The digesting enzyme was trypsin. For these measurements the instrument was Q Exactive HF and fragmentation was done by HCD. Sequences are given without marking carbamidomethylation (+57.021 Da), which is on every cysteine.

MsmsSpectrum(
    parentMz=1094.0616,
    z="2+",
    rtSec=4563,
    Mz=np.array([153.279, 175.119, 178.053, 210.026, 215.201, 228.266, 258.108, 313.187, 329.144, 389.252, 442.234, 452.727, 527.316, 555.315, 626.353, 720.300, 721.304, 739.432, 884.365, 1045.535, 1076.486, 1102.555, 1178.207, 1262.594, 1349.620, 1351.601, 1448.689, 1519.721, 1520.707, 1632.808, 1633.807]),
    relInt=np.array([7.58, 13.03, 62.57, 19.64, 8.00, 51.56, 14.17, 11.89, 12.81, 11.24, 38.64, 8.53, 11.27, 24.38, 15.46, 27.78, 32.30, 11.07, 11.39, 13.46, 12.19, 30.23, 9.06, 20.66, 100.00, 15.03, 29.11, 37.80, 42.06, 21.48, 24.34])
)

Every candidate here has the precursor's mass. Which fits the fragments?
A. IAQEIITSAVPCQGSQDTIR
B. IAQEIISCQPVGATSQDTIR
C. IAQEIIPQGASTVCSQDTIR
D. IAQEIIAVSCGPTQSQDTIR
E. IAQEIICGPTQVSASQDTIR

The answer is D. Match counts for b and y ions: 7 for A, 7 for B, 7 for C, 13 for D and 7 for E.

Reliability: 99%
Identified fragments:
1349.620 y12
442.234 b4
1519.721 y14
1102.555 y10
1448.689 y13
555.315 b5
1633.807 y15 13C
1632.808 y15
1262.594 y11
258.108 int QE
1045.535 y9
175.119 y1
313.187 b3
389.252 y3
739.432 b7